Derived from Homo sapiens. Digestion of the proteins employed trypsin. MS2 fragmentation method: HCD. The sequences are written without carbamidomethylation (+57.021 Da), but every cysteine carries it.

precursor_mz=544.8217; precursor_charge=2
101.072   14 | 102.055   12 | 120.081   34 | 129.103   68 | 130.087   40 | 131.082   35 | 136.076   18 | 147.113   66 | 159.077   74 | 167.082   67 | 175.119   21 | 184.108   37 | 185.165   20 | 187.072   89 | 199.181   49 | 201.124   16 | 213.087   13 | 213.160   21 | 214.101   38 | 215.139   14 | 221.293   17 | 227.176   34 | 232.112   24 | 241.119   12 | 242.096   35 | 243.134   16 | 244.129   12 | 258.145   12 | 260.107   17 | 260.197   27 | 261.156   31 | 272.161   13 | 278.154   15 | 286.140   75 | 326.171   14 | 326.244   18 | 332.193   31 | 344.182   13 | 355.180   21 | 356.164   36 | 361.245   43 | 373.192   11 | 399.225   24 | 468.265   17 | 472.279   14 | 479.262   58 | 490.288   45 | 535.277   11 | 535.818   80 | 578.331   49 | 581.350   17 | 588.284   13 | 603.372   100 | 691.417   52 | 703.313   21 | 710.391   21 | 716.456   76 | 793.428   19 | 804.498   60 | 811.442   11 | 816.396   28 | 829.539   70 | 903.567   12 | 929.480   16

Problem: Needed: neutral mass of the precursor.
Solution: 1087.629 Da, obtained as 2 × (m/z − 1.00728).

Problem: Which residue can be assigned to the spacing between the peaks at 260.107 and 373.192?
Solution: Peak-to-peak difference 113.085; matches leucine or isoleucine (L/I), residue mass 113.084.

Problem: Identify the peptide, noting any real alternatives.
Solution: QMLLLETLK
ID confidence: 99%

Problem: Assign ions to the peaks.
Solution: 147.11 [y1], 260.20 [y2], 361.25 [y3], 490.29 [y4], 603.37 [y5], 716.46 [y6], 829.54 [y7], 260.11 [b2], 373.19 [b3], 129.10 [y1-18], 130.09 [y1-17], 472.28 [y4-18], 242.10 [b2-18], 355.18 [b3-18], 356.16 [b3-17], 468.27 [b4-18], 581.35 [b5-18], 710.39 [b6-18], 811.44 [b7-18], 101.07 [a1], 232.11 [a2], 535.82 [parent-18^2], 326.17 [LET-18 internal], 344.18 [LET internal], 102.06 [E immonium]
Likely also present: SALLDFYMK (2+, m/z 544.28): 159.08 [b2], 272.16 [b3], 278.15 [y2], 588.28 [y4], 703.31 [y5], 816.40 [y6], 929.48 [y7]